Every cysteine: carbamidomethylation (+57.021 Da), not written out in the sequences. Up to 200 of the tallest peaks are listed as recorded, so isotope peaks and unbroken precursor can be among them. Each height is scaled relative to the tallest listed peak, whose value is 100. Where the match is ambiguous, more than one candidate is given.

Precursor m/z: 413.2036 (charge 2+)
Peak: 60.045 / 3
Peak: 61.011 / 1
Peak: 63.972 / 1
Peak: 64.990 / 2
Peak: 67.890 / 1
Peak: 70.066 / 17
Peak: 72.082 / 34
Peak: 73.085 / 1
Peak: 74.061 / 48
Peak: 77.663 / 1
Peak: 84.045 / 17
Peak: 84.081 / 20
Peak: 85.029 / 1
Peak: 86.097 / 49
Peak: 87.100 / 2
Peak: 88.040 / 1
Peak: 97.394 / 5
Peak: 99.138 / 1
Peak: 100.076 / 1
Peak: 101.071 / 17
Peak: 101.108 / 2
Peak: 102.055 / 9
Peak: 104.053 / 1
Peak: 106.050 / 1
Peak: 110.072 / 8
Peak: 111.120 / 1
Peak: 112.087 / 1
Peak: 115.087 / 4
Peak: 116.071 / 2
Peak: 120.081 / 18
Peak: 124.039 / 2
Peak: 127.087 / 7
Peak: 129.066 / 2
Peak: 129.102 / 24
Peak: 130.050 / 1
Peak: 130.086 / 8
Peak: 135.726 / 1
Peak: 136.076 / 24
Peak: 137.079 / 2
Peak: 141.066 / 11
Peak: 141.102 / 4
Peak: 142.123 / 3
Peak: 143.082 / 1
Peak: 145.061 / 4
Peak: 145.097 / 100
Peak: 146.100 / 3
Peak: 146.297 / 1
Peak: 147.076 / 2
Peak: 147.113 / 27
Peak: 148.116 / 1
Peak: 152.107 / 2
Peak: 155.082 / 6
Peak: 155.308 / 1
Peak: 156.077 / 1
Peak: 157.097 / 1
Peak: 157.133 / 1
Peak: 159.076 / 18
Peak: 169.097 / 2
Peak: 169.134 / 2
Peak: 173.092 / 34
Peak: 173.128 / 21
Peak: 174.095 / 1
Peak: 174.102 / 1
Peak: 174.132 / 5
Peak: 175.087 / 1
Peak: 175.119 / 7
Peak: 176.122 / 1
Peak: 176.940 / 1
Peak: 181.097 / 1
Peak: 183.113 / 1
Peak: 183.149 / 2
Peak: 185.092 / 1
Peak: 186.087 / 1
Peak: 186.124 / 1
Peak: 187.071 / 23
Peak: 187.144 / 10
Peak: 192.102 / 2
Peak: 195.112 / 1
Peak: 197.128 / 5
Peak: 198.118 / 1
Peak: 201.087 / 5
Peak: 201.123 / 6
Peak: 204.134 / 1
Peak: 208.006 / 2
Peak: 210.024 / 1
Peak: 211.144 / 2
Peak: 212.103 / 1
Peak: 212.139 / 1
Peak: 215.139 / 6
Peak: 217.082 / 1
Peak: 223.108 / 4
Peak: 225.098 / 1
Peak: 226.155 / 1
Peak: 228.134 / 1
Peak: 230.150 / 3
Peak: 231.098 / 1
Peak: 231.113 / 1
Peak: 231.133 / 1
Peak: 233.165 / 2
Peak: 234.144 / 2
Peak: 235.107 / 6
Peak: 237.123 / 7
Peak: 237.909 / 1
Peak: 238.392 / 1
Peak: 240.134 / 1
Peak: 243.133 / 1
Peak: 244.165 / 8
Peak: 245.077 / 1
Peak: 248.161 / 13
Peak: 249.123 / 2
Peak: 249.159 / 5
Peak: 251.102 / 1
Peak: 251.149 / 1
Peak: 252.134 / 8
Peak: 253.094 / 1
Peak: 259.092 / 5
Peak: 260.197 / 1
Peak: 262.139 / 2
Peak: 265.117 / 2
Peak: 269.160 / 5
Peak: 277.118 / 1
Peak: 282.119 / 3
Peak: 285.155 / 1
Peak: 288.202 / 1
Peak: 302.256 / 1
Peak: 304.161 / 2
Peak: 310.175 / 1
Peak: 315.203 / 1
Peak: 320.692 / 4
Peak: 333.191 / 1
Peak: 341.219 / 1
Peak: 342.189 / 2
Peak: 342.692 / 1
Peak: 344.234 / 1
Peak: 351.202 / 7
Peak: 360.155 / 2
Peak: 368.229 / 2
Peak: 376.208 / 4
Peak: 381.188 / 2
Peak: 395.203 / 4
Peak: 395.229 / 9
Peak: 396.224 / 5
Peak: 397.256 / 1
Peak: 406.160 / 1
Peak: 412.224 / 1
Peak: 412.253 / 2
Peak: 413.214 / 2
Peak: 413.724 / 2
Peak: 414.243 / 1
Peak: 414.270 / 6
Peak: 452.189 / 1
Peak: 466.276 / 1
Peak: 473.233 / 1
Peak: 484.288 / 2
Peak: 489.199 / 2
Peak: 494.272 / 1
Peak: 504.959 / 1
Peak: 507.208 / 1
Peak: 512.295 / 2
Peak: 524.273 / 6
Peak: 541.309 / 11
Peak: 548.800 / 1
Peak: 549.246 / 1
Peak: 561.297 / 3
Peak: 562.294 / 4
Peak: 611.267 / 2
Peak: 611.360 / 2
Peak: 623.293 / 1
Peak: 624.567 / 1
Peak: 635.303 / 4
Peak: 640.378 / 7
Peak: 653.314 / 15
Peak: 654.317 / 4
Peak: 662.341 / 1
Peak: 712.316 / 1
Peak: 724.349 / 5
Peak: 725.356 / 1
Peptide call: TAEEFTK - 99%
Mods: none; Precursor error: +1.3 ppm; Intensity explained: 42%; Order taken from the database: none
Annotation:
145.10,a2
74.06,a1
173.09,b2
147.11,y1
129.10,y1-H2O
84.08,Imm-K-NH3
120.08,Imm-F
84.05,Imm-E-H2O
653.31,y5
248.16,y2
102.06,Imm-E
395.23,y3
130.09,y1-NH3
155.08,b2-H2O
524.27,y4
724.35,y6
635.30,y5-H2O
654.32,y5 M+1
230.15,y2-H2O
146.10,a2 M+1
101.11,Imm-K
174.10,b2 M+1
406.16,int EEF
231.13,y2-NH3
507.21,int EEFT
725.36,y6 M+1
148.12,y1 M+1

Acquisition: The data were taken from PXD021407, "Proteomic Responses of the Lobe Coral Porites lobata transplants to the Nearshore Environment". The sample derives from Porites lobata. Protease for the digest: trypsin. The measurements used Q Exactive as the mass spectrometer and HCD for fragmentation.